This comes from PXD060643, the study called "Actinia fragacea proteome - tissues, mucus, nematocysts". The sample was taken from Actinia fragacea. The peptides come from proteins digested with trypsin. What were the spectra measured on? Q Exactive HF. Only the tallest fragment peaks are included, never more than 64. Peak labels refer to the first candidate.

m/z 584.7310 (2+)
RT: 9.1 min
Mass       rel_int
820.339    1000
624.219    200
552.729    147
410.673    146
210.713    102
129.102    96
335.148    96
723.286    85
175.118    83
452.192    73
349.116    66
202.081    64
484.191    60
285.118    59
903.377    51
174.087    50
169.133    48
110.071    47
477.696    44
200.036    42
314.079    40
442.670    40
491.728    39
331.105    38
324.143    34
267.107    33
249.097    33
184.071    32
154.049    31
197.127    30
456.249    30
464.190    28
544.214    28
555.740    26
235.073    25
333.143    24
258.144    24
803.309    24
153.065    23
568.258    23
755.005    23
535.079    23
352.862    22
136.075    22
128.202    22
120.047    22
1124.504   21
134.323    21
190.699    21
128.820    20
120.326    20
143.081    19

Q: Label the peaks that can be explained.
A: 169.133: internal PV-CO, 174.087: a2, 175.118: y1, 184.071: b2-H2O, 197.127: internal PV, 202.081: b2, 235.073: internal SM[Oxidation], 285.118: b3-CH4SO, 331.105: b3-H2O, 335.148: y2, 349.116: b3, 410.673: y6++, 452.192: y7-CH4SO++, 464.190: y3, 484.191: y7++, 552.729: precursor-CH4SO++, 624.219: y4, 723.286: y5, 803.309: y6-NH3, 820.339: y6, 903.377: y7-CH4SO

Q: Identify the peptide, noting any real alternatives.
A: NSM[Oxidation]PVC[Carbamidomethyl]EC[Carbamidomethyl]R
Probability correct: 0.99
Next best: nothing close

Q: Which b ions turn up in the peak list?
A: b2 and b3.

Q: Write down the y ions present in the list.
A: y1, y2, y3, y4, y5, y6 and y7.

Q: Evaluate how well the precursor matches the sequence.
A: Calc. m/z 584.7308, error +0.3 ppm.